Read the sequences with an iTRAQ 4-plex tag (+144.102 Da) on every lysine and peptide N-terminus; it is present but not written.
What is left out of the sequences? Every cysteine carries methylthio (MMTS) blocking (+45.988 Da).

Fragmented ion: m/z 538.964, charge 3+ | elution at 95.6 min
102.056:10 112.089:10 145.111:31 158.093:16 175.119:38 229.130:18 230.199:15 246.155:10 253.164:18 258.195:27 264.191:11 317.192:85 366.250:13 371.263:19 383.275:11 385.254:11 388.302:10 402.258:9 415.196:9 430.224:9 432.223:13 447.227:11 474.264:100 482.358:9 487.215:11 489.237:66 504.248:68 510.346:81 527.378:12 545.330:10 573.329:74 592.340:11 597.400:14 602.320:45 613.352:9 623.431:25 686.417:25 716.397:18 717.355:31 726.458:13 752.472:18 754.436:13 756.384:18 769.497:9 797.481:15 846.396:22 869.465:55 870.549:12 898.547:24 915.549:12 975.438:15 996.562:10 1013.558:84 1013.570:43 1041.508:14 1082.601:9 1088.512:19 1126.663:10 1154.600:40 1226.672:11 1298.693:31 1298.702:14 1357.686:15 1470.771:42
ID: LLRIEEDLGDAAR (99%)
Mods: only the fixed ones
Theoretical neutral mass: 1613.8859 Da
Explained intensity: 50%
Backbone bonds with an ion: 11 of 12
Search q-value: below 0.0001
Protein match: Enolase (eno, B5EPM7)
Fragment ions: 317.192 (y3) | 510.346 (b3-NH3) | 489.237 (y5) | 602.320 (y6) | 1013.570 (b7) | 175.119 (y1) | 717.355 (y7) | 145.111 (cleaved tag) | 258.195 (b1) | 623.431 (b4-NH3) | 898.547 (b6) | 846.396 (y8) | 1088.512 (y10) | 229.130 (y2-NH3) | 752.472 (b5-NH3) | 158.093 (y1-NH3) | 230.199 (a1) | 975.438 (y9) | 1357.686 (y12) | 1298.702 (b10) | 432.223 (y4) | 527.378 (b3) | 870.549 (a6) | 383.275 (int. LRI) | 592.340 (b9++) | 264.191 (b3++) | 385.254 (b5++) | 102.056 (E immonium) | 1126.663 (b8) | 246.155 (y2) | 996.562 (b7-NH3) | 769.497 (b5) | 415.196 (y4-NH3)

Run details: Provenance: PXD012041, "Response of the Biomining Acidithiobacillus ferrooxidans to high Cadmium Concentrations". Species: Acidithiobacillus ferrooxidans ATCC 53993. Experimental condition: strain: ATCC 53993; material: cells; itraq mix: control (114), adapted to 100 mM CdSO4 (115), 60 min shock in 75 mM CdSO4 (116). The protease used was trypsin. The instrument was TripleTOF 5600.